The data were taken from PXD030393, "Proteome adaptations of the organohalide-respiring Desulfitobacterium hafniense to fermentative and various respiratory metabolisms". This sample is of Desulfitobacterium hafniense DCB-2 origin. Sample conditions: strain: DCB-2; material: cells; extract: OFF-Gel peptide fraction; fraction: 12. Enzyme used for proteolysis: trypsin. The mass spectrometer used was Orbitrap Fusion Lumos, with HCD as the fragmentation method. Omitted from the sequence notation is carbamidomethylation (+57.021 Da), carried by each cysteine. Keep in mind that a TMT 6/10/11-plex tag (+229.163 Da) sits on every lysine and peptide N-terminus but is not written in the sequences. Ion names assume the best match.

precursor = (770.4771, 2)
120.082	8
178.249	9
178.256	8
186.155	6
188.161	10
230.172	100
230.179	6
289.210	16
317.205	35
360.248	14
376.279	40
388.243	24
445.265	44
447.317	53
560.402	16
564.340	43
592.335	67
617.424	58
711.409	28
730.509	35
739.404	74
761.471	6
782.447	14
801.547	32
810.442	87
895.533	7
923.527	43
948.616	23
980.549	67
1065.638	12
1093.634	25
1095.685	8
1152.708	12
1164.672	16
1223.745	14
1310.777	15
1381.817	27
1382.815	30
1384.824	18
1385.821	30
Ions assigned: y1 +K at 376.28 | y2 +A at 447.32 | y3 +I at 560.40 | y4 +G at 617.42 | y5 +L at 730.51 | y6 +A at 801.55 | y7 +F at 948.62 | y8 +F at 1095.69 | y9 +G at 1152.71 | y10 +A at 1223.75 | b1 +S at 317.21 | b2 +A at 388.24 | b3 +G at 445.27 | b4 +F at 592.34 | b5 +F at 739.40 | b6 +A at 810.44 | b7 +L at 923.53 | b8 +G at 980.55 | b9 +I at 1093.63 | b10 +A at 1164.67 | a1 at 289.21 | a2 at 360.25 | a4 at 564.34 | a5 at 711.41 | a6 at 782.45 | a7 at 895.53 | a9 at 1065.64 | precursor-H2O²⁺ at 761.47 | imm. F at 120.08 | cleaved tag at 230.17
Top hit: SAGFFALGIAK
Reliability: very strong, 99%
Alternatives: none in contention
Explained intensity: 87%
Cleavages seen: 10 of 10
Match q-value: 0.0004
Protein: 2-succinyl-5-enolpyruvyl-6-hydroxy-3-cyclohexene-1-carboxylate synthase (menD, B8FTY8)
Protein positions: 50-60
Protein's organism: Desulfitobacterium hafniense